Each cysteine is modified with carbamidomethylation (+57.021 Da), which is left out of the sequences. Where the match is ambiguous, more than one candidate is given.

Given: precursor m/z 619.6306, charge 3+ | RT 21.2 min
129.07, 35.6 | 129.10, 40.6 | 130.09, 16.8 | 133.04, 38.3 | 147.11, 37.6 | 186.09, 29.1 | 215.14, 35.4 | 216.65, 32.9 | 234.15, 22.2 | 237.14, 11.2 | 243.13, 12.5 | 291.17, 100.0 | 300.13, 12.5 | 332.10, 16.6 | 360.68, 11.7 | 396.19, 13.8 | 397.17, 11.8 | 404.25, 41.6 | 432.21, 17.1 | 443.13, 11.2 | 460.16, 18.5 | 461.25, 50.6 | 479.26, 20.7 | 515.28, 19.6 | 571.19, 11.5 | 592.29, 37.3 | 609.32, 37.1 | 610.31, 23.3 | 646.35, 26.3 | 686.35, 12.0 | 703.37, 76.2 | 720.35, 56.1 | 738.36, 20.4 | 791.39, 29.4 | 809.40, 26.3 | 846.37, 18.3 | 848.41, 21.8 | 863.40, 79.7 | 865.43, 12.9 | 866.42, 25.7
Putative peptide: ELVHMQAGQCGNQIGSK, probability 99%
Formula: C75H125N25O26S2; Monoisotopic mass: 1855.8669 Da; Precursor neutral mass: 1855.870 Da; Residues whose order the peaks leave open: E1-L2, V3-H4, N12-Q13
Fragment annotation: 129.07 = internal-AG, 129.10 = y1-H2O+, 130.09 = y1-NH3+, 133.04 = imm C(cam), 147.11 = y1+, 186.09 = internal-GQ, 215.14 = a2+, 234.15 = y2+, 237.14 = internal-VH, 243.13 = b2+, 291.17 = y3+, 300.13 = internal-GNQ, 332.10 = internal-CGN, 360.68 = b6-H2O++, 396.19 = b7-H2O++, 397.17 = internal-HMQ, 404.25 = y4+, 432.21 = y8++, 460.16 = internal-QCGN, 461.25 = b4-H2O+, 479.26 = b4+, 515.28 = y5-NH3+, 592.29 = b5-H2O+, 610.31 = b5+, 646.35 = y6+, 686.35 = y7-NH3+, 703.37 = y7+, 720.35 = b6-H2O+, 738.36 = b6+, 791.39 = b7-H2O+, 809.40 = b7+, 846.37 = y8-NH3+, 848.41 = b8-H2O+, 863.40 = y8+, 866.42 = b8+

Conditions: The sample was taken from Echinococcus multilocularis. Recorded for this sample: material: metacestode vesicle tissue; method: nanoLC C18, Q Exactive, data-dependent label-free. Proteolysis was carried out with trypsin. Fragmentation = HCD.